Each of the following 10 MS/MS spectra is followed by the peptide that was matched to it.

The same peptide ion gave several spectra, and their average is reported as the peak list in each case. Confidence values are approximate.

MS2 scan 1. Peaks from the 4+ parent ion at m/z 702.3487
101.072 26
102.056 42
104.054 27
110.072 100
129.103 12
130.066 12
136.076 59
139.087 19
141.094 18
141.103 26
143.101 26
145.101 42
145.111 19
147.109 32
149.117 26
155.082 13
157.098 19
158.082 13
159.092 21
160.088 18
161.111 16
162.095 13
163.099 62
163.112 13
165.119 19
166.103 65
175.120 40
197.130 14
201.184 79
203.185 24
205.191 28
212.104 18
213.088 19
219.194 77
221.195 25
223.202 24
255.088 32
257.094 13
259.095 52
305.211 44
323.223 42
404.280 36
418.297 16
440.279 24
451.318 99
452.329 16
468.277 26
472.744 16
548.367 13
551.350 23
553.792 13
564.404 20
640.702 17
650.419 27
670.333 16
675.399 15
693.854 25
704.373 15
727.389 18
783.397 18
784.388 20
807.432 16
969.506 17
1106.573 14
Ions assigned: y1 (175.12), y6 (727.39), y8 (969.51), y9 (1106.57), y9(2+) (553.79), y12(2+) (704.37), y14(2+) (783.40), b1 (468.28), b3 (670.33), b4 (784.39), a1 (440.28), imm Q (101.07), imm E (102.06), imm M (104.05), imm H (110.07), imm Y (136.08), whole tag (305.21)
Best match: (+304.21)-YSDNESQLASVMAHEISHVTQR
Estimated confidence: probable, 90%
Alternatives: nothing close
From protein: Beta-barrel assembly-enhancing protease (bepA, P66948)
Residues: 123-144
Organism: Escherichia coli

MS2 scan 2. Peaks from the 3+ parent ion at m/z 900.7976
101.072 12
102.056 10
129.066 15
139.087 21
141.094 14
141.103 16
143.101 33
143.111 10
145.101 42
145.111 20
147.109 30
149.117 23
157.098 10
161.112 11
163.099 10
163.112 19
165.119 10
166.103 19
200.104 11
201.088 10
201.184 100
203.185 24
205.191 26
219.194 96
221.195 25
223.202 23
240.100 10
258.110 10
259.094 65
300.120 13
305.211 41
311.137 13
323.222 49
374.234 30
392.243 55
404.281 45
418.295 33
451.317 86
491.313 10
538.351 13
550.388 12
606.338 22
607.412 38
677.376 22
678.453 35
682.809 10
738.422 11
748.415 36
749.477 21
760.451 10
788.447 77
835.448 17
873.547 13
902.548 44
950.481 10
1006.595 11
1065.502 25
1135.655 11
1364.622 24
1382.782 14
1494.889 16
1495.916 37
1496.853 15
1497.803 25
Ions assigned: y1 (451.32), y2 (550.39), y3 (607.41), y4 (678.45), y5 (749.48), y7 (1006.60), b1 (404.28), b2 (491.31), b3 (606.34), b4 (677.38), b5 (748.42), b6 (835.45), b7 (950.48), b8 (1065.50), b11-18 (1364.62), int(AGA) (200.10), int(DAA) (258.11), imm Q (101.07), imm E (102.06), whole tag (305.21)
Best match: (+304.21)-VSDAASN(+0.98)DTESLAGAEQAAGVK(+304.21)
Estimated confidence: secure, 99%
Alternatives: nothing close
From protein: Periplasmic chaperone PpiD (ppiD, P0ADY1)
Residues: 391-412
Organism: Escherichia coli

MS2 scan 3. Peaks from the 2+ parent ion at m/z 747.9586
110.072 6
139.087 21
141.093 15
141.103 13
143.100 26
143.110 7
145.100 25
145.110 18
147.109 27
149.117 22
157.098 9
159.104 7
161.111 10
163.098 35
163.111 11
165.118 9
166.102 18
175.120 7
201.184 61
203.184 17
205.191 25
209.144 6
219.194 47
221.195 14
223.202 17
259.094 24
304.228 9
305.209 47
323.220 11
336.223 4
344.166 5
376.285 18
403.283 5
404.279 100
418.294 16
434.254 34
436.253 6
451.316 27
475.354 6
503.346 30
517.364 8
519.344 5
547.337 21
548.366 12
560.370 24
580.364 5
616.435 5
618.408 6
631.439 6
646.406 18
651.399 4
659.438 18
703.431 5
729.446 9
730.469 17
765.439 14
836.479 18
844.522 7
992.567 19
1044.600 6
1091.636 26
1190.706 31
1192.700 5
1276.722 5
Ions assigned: y1 (451.32), y2 (580.36), y3 (651.40), y5 (765.44), y6 (836.48), y8 (992.57), y9 (1091.64), b1 (404.28), b2 (503.35), b3 (560.37), b4 (659.44), b5 (730.47), b7 (844.52), b9 (1044.60), a1 (376.29), a2 (475.35), a4 (631.44), whole tag (305.21)
Best match: (+304.21)-VVGVAGGAEK(+304.21)
Estimated confidence: secure, 99%
Alternatives: nothing close
From protein: NADPH-dependent curcumin reductase (curA, P76113)
Residues: 177-186
Organism: Escherichia coli

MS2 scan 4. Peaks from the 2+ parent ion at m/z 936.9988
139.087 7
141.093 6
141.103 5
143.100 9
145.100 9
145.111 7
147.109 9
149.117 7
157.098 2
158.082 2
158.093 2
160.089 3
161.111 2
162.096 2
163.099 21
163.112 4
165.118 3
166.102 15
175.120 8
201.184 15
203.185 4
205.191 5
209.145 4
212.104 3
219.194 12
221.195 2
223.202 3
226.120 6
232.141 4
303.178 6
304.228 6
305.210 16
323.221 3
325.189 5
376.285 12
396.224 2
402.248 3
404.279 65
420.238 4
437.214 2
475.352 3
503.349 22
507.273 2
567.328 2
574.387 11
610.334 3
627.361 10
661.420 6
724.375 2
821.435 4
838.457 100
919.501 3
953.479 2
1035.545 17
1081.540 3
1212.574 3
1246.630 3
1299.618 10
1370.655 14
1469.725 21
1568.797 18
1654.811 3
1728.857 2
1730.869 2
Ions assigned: y1 (175.12), y2 (232.14), y3 (303.18), y4 (402.25), y6 (627.36), y8 (838.46), y9 (953.48), y10 (1081.54), y11 (1212.57), y12 (1299.62), y13 (1370.66), y14 (1469.73), b1 (404.28), b2 (503.35), b3 (574.39), b4 (661.42), b7 (1035.55), b9 (1246.63), y1-17 (158.09), y6-17 (610.33), y7-17 (724.38), y8-17 (821.44), a1 (376.29), a2 (475.35), int(PN) (212.10), int(PQ) (226.12), int(PQV) (325.19), int(PQVA) (396.22), int(PNPQ) (437.21), whole tag (305.21)
Best match: (+304.21)-VVASMQDPNPQVAGR
Estimated confidence: secure, 99%
Alternatives: nothing close
From protein: Riboflavin biosynthesis protein RibD (ribD, P25539)
Residues: 96-110
Organism: Escherichia coli

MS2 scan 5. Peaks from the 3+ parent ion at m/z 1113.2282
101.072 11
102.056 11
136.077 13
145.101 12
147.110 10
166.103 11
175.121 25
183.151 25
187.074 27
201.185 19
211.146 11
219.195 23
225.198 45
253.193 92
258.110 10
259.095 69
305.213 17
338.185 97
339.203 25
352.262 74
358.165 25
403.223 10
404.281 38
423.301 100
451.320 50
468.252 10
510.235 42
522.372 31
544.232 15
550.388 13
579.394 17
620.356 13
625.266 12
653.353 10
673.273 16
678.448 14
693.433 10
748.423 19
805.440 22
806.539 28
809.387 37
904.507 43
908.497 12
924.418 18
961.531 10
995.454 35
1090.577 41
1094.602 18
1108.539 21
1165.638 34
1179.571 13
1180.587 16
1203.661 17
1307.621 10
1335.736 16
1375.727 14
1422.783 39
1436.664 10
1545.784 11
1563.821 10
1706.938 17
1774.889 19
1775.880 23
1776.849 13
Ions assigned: y1 (175.12), y2 (338.19), y4 (510.24), y5 (625.27), y7 (809.39), y8 (924.42), y9 (995.45), y10 (1108.54), y11 (1179.57), y12 (1307.62), y13 (1436.66), y16 (1774.89), b1 (404.28), b3 (620.36), b4 (748.42), b5 (805.44), b6 (904.51), b7 (961.53), b8 (1090.58), b9 (1203.66), b11 (1375.73), b13 (1563.82), y22-17(2+) (1180.59), b13-18 (1545.78), int(ADA) (258.11), int(PLQ) (339.20), int(PLQE) (468.25), imm Q (101.07), imm E (102.06), imm Y (136.08), whole tag (305.21), y16 isotope (1775.88)
Best match: (+304.21)-VSEQGVGELTASTPLQEQAIADALDGDYR
Estimated confidence: secure, 99%
Alternatives: nothing close
From protein: Uncharacterized protein YfeY (yfeY, P76537)
Residues: 41-69
Organism: Escherichia coli

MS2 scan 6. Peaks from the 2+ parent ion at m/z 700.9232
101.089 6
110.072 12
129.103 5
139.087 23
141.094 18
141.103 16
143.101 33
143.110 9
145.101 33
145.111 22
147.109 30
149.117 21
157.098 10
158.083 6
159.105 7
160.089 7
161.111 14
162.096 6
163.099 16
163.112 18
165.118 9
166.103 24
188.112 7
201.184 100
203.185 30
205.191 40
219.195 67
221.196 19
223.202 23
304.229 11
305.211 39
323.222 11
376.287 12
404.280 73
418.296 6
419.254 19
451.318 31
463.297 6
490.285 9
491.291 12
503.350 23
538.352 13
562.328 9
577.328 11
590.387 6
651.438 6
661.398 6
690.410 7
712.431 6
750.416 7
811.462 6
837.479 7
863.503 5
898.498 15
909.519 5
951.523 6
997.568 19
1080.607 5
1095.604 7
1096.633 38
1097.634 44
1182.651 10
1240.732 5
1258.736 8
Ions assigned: y1 (451.32), y2 (538.35), y3 (651.44), y4 (811.46), y5 (898.50), y6 (997.57), b1 (404.28), b2 (503.35), b3 (590.39), b4 (750.42), b5 (863.50), y6-18(2+) (490.29), a1 (376.29), whole tag (305.21)
Best match: (+304.21)-VVSC(+57.02)LSK(+304.21)
Estimated confidence: secure, 99%
Alternatives: nothing close
From protein: Formate dehydrogenase, nitrate-inducible, major subunit (fdnG, P24183)
Residues: 569-575
Organism: Escherichia coli

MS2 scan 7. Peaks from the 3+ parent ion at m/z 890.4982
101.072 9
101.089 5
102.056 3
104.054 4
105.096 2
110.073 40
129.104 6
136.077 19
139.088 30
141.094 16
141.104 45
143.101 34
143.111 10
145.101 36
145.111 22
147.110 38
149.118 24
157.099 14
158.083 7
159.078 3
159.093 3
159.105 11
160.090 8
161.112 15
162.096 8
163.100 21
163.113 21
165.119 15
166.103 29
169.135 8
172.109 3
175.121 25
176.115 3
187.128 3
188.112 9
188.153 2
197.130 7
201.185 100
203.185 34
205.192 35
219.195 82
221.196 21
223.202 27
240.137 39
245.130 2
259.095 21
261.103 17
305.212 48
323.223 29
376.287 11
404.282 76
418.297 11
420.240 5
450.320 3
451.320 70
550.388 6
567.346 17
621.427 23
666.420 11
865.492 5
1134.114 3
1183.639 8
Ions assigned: y1 (451.32), y2 (550.39), y3 (621.43), y5 (865.49), b1 (404.28), b2 (567.35), b3 (666.42), a1 (376.29), imm E (102.06), imm Y (136.08), whole tag (305.21)
Best match: (+304.21)-VYVTFLN(+0.98)DK(+304.21)DEDAVK(+304.21)
Estimated confidence: secure, 99%
Alternatives: nothing close
From protein: 30S ribosome-binding factor (rbfA, P0A7G2)
Residues: 52-66
Organism: Escherichia coli

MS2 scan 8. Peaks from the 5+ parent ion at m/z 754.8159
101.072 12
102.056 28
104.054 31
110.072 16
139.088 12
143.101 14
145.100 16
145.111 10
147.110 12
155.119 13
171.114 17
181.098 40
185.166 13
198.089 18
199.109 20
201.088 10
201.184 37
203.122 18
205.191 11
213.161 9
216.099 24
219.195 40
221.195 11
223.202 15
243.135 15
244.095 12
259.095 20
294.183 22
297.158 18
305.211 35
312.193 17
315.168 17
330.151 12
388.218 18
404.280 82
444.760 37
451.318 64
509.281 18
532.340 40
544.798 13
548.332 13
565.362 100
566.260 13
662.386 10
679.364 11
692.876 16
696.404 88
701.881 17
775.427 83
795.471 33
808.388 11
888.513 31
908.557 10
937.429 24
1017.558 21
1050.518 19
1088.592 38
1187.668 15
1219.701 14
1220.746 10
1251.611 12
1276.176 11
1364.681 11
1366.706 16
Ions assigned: y1 (451.32), y2 (565.36), y3 (696.40), y4 (795.47), y5 (908.56), b1 (404.28), b2 (532.34), b4 (775.43), b5 (888.51), b6 (1017.56), b7 (1088.59), b8 (1187.67), b20(2+) (1276.18), y2-17 (548.33), b22-17(2+) (1366.71), int(AV) (171.11), int(PT-18) (181.10), int(VL-28) (185.17), int(NT-18) (198.09), int(PT) (199.11), int(EA) (201.09), int(VL) (213.16), int(NT) (216.10), int(IE) (243.14), int(EN) (244.10), int(EE) (259.10), int(IPT-18) (294.18), int(VNT-18) (297.16), int(IPT) (312.19), int(VNT) (315.17), imm Q (101.07), imm E (102.06), imm M (104.05), imm H (110.07), whole tag (305.21)
Best match: (+304.21)-VQENIEAVNTVLEEIDAHEIPTLLVMNK(+304.21)
Estimated confidence: probable, 90%
Alternatives: nothing close
From protein: GTPase HflX (hflX, P25519)
Residues: 291-318
Organism: Escherichia coli

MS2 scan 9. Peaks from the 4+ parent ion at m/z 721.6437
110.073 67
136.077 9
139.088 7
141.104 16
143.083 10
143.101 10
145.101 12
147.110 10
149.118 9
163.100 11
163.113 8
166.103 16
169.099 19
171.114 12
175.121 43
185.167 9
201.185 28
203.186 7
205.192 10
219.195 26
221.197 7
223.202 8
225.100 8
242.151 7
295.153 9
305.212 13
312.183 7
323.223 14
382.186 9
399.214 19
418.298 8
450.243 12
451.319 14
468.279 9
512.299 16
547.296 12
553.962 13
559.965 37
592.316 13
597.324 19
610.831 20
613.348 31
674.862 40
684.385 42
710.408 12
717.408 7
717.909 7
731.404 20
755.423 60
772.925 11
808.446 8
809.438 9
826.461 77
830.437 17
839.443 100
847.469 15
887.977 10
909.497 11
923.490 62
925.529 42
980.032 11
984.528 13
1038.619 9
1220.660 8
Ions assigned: y1 (175.12), y2 (312.18), y3 (399.21), y4 (512.30), y5 (613.35), y6 (684.39), y7 (755.42), y8 (826.46), y9 (925.53), y10 (1038.62), b1 (468.28), b2 (597.32), b3 (710.41), b4 (847.47), b5 (984.53), b7 (1220.66), b7(2+) (610.83), b8(2+) (674.86), b8(3+) (450.24), b9(2+) (731.40), b11(2+) (839.44), b11(3+) (559.97), b12(2+) (887.98), b12(3+) (592.32), b13(2+) (923.49), b14(2+) (980.03), y2-17 (295.15), y3-17 (382.19), y8-18 (808.45), y8-17 (809.44), b10-18(2+) (772.93), b11-18(2+) (830.44), int(PA-28) (141.10), int(AA) (143.08), int(PA) (169.10), int(VA) (171.11), int(SH) (225.10), int(QI) (242.15), imm H (110.07), imm Y (136.08), whole tag (305.21)
Best match: (+304.21)-YELHHHVQITDPAIVAAATLSHR
Estimated confidence: secure, 99%
Alternatives: nothing close
From protein: Chaperone protein ClpB (clpB, P63284)
Residues: 357-379
Organism: Escherichia coli

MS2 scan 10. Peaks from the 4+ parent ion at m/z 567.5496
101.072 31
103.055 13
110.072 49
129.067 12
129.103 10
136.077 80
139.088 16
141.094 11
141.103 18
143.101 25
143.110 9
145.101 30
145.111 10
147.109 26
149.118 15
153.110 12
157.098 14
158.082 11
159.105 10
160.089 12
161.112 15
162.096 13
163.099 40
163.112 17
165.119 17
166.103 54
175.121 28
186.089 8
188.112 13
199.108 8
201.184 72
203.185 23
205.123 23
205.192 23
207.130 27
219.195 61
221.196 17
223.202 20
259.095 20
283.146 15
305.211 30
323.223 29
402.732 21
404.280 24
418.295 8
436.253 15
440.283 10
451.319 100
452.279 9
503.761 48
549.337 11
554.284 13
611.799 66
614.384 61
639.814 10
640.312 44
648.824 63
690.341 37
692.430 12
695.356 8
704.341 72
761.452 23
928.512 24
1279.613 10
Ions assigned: y1 (451.32), y2 (614.38), y3 (761.45), b1 (404.28), b4(2+) (402.73), b6(2+) (503.76), b7(2+) (554.28), b8(2+) (611.80), b9 (1279.61), b9(2+) (640.31), b10(2+) (704.34), imm Q (101.07), imm Y (136.08), whole tag (305.21)
Best match: (+304.21)-VREDSDTDGQVFYK(+304.21)
Estimated confidence: secure, 99%
Alternatives: nothing close
From protein: Tail-specific protease (prc, P23865)
Residues: 426-439
Organism: Escherichia coli

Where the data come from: The sample comes from Escherichia coli. The method of fragmentation was HCD.